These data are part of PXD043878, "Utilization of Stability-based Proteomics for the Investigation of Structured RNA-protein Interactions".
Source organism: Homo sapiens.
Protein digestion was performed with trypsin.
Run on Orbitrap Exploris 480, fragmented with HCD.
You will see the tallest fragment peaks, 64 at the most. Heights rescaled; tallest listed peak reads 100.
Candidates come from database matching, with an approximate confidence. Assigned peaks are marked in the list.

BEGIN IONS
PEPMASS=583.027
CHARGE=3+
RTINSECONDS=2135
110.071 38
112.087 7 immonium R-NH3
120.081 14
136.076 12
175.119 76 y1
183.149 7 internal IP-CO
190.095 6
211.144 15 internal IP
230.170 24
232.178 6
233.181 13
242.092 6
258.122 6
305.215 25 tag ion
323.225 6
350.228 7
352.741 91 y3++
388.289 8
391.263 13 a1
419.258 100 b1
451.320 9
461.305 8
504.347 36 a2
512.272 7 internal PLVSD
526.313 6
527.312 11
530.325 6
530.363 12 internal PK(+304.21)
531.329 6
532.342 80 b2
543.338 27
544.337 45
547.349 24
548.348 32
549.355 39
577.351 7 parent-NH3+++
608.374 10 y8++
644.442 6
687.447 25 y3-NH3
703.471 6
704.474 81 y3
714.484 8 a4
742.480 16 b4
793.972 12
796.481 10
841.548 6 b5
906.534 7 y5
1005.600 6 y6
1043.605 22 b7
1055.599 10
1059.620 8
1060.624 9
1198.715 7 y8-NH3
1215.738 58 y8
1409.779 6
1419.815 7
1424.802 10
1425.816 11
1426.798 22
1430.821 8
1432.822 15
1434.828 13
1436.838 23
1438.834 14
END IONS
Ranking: {"(+304.21)-NIPLVSDPK(+304.21)R": "99%"}
Molecular formula: C66[13C]14H137N17[15N]4O21 | Explained intensity: 57% | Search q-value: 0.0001 | From protein: Peroxiredoxin-1 (PRDX1, Q06830) | Cleavage: one end was not made by the enzyme